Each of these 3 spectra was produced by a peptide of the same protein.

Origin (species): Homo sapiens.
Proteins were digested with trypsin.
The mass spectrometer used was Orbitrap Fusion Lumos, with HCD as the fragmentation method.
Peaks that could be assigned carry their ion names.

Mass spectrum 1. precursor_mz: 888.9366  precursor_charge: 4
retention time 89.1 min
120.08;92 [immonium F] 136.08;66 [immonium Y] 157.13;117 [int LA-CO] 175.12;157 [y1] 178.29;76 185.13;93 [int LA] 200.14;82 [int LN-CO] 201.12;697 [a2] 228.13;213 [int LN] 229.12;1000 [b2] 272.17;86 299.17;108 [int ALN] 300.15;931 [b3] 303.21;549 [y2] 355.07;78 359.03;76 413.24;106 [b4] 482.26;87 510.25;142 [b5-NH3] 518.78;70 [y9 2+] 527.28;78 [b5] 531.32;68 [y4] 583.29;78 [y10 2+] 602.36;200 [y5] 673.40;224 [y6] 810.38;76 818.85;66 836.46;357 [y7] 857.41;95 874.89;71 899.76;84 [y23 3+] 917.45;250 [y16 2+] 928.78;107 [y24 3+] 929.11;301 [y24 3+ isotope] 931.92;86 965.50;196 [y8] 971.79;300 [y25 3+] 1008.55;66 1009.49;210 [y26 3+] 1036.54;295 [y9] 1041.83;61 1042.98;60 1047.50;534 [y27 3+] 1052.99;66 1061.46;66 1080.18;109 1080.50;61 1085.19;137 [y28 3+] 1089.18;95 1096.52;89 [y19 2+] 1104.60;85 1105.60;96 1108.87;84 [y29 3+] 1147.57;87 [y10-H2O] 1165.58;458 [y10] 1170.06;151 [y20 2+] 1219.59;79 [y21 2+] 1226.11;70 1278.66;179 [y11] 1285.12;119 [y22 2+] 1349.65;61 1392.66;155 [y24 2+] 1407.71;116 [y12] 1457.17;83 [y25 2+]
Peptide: DLALNLESQMVFSRDPEAEEIEAEYAALDKR 99%

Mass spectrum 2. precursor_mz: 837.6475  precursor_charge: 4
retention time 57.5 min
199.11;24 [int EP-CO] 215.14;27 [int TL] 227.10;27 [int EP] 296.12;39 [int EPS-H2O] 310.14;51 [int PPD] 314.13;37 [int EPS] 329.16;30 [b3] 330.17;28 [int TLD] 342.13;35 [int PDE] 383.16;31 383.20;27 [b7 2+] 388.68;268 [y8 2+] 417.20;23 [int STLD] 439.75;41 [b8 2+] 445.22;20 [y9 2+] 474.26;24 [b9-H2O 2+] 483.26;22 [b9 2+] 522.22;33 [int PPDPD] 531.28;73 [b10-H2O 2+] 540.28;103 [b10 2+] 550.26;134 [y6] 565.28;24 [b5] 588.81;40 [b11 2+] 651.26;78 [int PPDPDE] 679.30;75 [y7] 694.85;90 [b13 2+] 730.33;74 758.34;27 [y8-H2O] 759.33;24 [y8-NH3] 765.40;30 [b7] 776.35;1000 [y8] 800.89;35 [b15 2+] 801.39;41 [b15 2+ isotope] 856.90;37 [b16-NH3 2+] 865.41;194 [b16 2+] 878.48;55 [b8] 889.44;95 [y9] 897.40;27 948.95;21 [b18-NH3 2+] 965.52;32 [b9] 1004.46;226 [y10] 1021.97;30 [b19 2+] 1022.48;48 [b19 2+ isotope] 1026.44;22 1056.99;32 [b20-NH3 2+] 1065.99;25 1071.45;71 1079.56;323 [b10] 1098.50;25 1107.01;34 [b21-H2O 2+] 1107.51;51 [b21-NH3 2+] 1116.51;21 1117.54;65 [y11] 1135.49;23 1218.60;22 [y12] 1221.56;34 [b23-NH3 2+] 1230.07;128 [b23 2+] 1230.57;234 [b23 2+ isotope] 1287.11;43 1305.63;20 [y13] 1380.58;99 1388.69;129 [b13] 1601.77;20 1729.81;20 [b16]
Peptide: RGDVHSLLSNPPDPDEPSESTLDIPEGGSSSR 99%

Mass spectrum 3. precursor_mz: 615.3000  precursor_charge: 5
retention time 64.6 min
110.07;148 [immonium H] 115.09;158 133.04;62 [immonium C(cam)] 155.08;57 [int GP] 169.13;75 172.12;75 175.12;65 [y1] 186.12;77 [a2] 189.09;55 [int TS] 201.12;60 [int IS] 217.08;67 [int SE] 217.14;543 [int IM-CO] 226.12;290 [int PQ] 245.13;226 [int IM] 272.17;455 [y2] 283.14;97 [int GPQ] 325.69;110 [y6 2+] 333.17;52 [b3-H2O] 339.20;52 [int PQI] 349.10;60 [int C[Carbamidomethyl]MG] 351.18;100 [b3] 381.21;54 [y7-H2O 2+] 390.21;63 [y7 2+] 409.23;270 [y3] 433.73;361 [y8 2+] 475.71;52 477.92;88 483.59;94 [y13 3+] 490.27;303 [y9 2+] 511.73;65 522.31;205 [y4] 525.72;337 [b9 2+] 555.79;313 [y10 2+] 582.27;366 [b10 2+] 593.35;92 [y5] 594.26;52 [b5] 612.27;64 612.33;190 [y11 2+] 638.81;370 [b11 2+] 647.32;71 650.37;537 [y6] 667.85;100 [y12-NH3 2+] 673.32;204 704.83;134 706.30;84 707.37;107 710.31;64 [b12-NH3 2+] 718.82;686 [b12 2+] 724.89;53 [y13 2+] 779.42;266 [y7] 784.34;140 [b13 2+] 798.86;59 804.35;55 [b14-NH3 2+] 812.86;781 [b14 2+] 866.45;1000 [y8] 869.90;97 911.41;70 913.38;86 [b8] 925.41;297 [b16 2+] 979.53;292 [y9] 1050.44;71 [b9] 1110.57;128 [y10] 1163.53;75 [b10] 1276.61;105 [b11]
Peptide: NVHNETSMHLLC[Carbamidomethyl]MGPQIMISEGALHPR 99%

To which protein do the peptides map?
Ankyrin repeat and IBR domain-containing protein 1 (ANKIB1, Q9P2G1).

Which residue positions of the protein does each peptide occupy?
NVHNETSMHLLCMGPQIMISEGALHPR (76-102), DLALNLESQMVFSRDPEAEEIEAEYAALDKR (192-222), RGDVHSLLSNPPDPDEPSESTLDIPEGGSSSR (777-808).

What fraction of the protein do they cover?
covered=90; length=1089 residues; coverage=8%